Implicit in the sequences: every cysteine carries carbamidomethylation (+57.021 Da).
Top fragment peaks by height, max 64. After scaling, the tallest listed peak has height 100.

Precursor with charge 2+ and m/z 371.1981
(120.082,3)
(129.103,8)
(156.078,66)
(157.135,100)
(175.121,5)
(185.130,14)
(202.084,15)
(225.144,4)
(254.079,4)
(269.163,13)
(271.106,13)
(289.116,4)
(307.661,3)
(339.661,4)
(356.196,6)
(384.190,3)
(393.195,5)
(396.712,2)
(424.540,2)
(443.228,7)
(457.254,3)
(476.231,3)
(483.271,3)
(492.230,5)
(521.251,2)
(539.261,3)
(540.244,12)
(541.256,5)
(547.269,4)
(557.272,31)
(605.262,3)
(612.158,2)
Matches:
- AINSSLH, confident
Modified residues: none
Molecular formula: C31H52N10O11
Calculated mass: 740.3817 Da
Mass error: -0.1 ppm
Intensity explained: 80%
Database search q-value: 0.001
Cleavage: one end was not made by the enzyme
Fragment assignments:
ion	m/z
y(1)	156.078
y(2)	269.163
y(3)	356.196
y(4)	443.228
y(5)	557.272
b(2)	185.130
y(5)-H2O	539.261
y(5)-NH3	540.244
a(2)	157.135
int NS	202.084
int NSS-H2O	271.106
int NSS	289.116

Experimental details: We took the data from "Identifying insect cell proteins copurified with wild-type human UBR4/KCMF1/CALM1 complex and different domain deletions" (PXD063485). The biological source of the sample is Trichoplusia ni. Enzyme: trypsin. Spectra were acquired by HCD fragmentation; the instrument was Orbitrap Exploris 480.